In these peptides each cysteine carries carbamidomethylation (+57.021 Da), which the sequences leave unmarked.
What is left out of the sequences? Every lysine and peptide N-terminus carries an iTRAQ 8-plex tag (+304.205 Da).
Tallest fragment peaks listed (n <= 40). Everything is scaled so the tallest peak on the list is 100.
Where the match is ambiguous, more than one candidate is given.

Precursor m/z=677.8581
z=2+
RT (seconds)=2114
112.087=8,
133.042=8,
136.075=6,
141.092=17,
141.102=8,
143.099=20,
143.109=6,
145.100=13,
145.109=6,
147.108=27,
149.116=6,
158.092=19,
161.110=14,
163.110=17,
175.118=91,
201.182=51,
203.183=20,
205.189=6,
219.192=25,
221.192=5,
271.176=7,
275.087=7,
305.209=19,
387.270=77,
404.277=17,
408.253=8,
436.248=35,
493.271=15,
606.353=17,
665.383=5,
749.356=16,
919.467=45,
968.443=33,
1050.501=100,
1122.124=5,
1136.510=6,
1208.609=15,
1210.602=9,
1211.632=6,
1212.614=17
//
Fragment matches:
immonium R-NH3: 112.087
immonium C(cam): 133.042
y1-NH3: 158.092
y1: 175.118
y2-NH3: 271.176
intact tag: 305.209
y3: 387.270
a1: 408.253
b1: 436.248
b2: 493.271
b3: 606.353
y6: 749.356
y8: 919.467
b6: 968.443
Match: MGLCSDVLR [98%]
Mods: only the fixed ones
Backbone bonds with an ion: 5 of 8
Precursor neutral mass: 1353.702 Da
Stretches of unproven order: C4-D6, V7-L8

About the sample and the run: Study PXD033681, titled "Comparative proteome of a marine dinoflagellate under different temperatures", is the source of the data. The biological material was derived from Prorocentrum donghaiense. Trizol protein extraction, reduction/alkylation, trypsin digestion, C18 desalting, iTRAQ 8-plex labelling, high-pH reversed-phase fractionation, nano-LC-MS/MS on a Q Exactive. Digested with trypsin. Acquired on Q Exactive with HCD.